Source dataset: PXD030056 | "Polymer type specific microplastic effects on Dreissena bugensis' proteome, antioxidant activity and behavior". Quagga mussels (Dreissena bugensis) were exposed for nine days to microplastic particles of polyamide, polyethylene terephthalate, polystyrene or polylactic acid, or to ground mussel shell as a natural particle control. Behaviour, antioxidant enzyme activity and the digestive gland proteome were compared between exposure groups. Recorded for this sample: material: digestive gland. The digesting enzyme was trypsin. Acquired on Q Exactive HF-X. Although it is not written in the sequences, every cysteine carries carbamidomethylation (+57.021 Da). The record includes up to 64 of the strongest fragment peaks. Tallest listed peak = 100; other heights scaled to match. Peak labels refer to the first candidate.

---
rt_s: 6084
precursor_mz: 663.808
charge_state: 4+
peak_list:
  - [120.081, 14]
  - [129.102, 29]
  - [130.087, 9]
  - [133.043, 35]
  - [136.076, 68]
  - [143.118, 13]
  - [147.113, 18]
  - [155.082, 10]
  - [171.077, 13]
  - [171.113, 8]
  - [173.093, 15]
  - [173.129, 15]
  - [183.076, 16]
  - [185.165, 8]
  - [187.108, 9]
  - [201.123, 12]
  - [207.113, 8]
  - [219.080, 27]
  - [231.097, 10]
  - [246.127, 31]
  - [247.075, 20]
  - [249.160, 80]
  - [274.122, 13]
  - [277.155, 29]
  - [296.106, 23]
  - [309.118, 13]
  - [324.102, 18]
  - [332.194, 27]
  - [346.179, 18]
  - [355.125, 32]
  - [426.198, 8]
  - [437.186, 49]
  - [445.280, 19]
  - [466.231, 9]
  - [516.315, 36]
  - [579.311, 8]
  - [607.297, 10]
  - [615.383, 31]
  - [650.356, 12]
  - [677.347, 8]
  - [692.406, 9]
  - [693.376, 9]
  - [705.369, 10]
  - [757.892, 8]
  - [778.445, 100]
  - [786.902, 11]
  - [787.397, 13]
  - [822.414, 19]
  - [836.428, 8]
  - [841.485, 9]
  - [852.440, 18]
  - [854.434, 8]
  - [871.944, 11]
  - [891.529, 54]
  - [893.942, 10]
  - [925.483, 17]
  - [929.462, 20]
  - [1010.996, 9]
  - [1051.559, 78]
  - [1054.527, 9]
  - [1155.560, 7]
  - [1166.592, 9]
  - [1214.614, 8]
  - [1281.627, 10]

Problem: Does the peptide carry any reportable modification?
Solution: No.

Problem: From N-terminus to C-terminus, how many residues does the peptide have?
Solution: 23 amino acid residues.

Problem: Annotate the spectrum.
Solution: 147.113: y(1)+, 692.406: y(5)+, 852.440: y(6)+, 1166.592: y(10)+, 1281.627: y(11)+, 705.369: y(12)++, 786.902: y(13)++, 836.428: y(14)++, 893.942: y(15)++, 929.462: y(16)++, 1010.996: y(17)++, 129.102: y(1)-H2O+, 130.087: y(1)-NH3+, 183.076: b(2)-H2O+, 355.125: b(4)-H2O+, 173.093: a(2)+, 120.081: imm. F, 133.043: imm. C(cam), 136.076: imm. Y, 787.397: y(13)++ M+1

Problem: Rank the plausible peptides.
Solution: EAGDVCYADVYKDGTGVCEFLRK - 99%

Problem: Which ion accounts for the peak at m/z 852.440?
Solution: The identity of the m/z 852.440 peak is y(6)+: the last 6 residues (CEFLRK), charge 1+.